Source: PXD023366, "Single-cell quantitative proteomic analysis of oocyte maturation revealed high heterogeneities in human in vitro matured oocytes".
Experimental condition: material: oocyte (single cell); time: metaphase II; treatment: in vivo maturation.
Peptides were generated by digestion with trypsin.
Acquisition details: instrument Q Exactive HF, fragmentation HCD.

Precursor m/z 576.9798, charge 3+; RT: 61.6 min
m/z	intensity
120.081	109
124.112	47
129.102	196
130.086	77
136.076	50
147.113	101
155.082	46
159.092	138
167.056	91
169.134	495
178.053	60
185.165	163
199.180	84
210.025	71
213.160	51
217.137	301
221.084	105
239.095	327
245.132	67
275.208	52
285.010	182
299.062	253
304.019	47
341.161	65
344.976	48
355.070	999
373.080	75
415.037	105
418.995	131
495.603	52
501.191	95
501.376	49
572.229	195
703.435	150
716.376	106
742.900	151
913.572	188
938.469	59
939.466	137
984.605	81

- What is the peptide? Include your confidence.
  LMPGWC(cam)APISDLLKK, 99%

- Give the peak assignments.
  m/z 147.113: y_1
m/z 275.208: y_2
m/z 501.376: y_4
m/z 703.435: y_6
m/z 913.572: y_8
m/z 984.605: y_9
m/z 742.900: y_13^2+
m/z 495.603: y_13^3+
m/z 245.132: b_2
m/z 129.102: y_1-H2O
m/z 130.086: y_1-NH3
m/z 217.137: a_2
m/z 341.161: internal-PGW
m/z 501.191: internal-PGWC(cam)
m/z 572.229: internal-PGWC(cam)A
m/z 159.092: imm(W)